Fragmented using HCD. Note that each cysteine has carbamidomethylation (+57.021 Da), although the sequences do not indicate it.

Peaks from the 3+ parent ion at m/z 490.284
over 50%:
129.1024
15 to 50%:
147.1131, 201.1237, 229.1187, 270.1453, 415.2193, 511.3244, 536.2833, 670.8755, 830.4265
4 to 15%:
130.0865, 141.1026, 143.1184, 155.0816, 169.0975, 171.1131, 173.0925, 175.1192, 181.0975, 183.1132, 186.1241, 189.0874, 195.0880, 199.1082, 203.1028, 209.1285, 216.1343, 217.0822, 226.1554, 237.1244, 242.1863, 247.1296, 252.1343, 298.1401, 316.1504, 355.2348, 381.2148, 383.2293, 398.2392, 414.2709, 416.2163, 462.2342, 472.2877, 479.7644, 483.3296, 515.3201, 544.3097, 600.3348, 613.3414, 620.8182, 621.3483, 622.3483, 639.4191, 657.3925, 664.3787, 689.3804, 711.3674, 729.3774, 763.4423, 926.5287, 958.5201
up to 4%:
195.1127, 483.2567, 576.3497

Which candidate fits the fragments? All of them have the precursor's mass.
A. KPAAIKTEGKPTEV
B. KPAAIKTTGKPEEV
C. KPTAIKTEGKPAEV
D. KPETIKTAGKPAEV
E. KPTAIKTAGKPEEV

C - KPTAIKTEGKPAEV. Compare the matched b and y ions: 4 for A, 4 for B, 14 for C, 8 for D and 11 for E.

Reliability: 99%
Explained peaks:
209.1285 → b2-NH3
226.1554 → b2
229.1187 → y2-H2O
247.1296 → y2
252.1343 → int(PTA-H2O)
270.1453 → int(PTA)
298.1401 → int(PAE)
381.2148 → b4-NH3
383.2293 → int(PTAI)
398.2392 → b4
414.2709 → int(TAIK)
415.2193 → y4
416.2163 → int(KTEG)
479.7644 → y9^2
483.3296 → a5
511.3244 → b5
600.3348 → y6
613.3414 → y12-H2O^2
622.3483 → y12^2
639.4191 → b6
670.8755 → y13^2
711.3674 → y7-H2O
729.3774 → y7
830.4265 → y8
926.5287 → b9
958.5201 → y9